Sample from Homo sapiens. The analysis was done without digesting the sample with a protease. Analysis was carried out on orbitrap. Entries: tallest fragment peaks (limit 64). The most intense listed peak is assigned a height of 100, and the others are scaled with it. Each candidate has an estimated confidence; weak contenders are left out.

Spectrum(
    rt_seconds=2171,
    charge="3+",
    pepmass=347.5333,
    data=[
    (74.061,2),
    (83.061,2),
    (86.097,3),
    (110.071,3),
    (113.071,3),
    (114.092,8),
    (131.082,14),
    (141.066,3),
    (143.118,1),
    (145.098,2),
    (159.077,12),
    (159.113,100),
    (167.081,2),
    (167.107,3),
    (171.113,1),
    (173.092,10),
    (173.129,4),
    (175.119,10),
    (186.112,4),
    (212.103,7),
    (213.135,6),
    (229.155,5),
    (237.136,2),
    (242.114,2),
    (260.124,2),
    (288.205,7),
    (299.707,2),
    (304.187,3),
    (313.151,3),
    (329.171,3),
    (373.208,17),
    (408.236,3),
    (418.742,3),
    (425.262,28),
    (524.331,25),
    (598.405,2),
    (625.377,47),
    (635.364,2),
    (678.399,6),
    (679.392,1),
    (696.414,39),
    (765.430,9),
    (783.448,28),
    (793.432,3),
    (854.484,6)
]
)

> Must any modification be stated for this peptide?
Modifications to report: none.

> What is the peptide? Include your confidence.
SVASATVHIR [99%]

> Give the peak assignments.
{"74.061": "imm(T)", "86.097": "imm(L/I)", "110.071": "imm(H)", "131.082": "int(AS-28)", "141.066": "int(AS-18)", "143.118": "int(VA-28)", "145.098": "int(AT-28)", "159.077": "int(AS)", "159.113": "a2", "171.113": "int(VA)", "173.092": "int(AT)", "175.119": "y1", "213.135": "y3^2", "237.136": "int(VH)", "242.114": "int(SAT-18)", "260.124": "int(SAT)", "288.205": "y2", "304.187": "y5-18^2", "408.236": "y3-17", "418.742": "y8-18^2", "425.262": "y3", "524.331": "y4", "625.377": "y5", "678.399": "y6-18", "679.392": "y6-17", "696.414": "y6", "765.430": "y7-18", "783.448": "y7", "854.484": "y8"}

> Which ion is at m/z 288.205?
Peak at m/z 288.205, assigned y2: the last 2 residues (IR), charge 1+.

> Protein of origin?
Protein lifeguard 4 (TMBIM4, Q9HC24), residues 22 to 31.

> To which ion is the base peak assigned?
The ion a2 accounts for m/z 159.113: the first 2 residues (SV), charge 1+, minus CO.

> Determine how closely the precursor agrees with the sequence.
m/z (calc) = 347.5331; error = +0.6 ppm.